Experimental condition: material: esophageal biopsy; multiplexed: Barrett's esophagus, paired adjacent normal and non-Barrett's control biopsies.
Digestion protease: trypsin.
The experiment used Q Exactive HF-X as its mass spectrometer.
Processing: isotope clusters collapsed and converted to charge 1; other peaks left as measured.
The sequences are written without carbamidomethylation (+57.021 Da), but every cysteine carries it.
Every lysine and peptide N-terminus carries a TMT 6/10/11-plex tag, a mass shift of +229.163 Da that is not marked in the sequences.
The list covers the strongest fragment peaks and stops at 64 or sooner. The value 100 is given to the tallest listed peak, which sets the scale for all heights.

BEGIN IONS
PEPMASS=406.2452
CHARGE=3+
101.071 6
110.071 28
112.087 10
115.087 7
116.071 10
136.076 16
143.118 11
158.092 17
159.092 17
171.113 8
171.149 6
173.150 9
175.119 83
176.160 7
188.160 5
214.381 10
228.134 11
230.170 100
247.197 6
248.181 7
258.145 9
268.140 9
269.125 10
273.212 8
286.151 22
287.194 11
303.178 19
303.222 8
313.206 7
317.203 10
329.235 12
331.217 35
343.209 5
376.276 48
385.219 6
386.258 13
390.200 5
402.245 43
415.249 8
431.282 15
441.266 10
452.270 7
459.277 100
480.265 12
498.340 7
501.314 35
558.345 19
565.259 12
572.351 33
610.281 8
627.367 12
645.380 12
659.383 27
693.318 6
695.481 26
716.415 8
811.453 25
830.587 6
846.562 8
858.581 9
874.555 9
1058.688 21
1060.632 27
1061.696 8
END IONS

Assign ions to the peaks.
mz,ion
175.119,y(1) +R
303.178,y(2) +Q
402.245,y(3) +V
501.314,y(4) +V
572.351,y(5) +A
659.383,y(6) +S
331.217,b(1) +T
459.277,b(2) +Q
558.345,b(3) +V
645.380,b(4) +S
716.415,b(5) +A
158.092,y(1)-17
286.151,y(2)-17
385.219,y(3)-17
441.266,b(2)-18
627.367,b(4)-18
303.222,a(1)
431.282,a(2)
143.118,int AV-28
171.113,int AV
228.134,int QV
258.145,int VSA
101.071,Q immonium
112.087,R-17 immonium
230.170,intact tag

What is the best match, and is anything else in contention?
TQVSAVVQR [99%]

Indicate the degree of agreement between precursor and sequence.
The calculated m/z comes out at 406.2452, for an error of 0.0 ppm.

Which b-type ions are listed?
b1, b2, b3, b4 and b5.

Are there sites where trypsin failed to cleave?
Count: 0.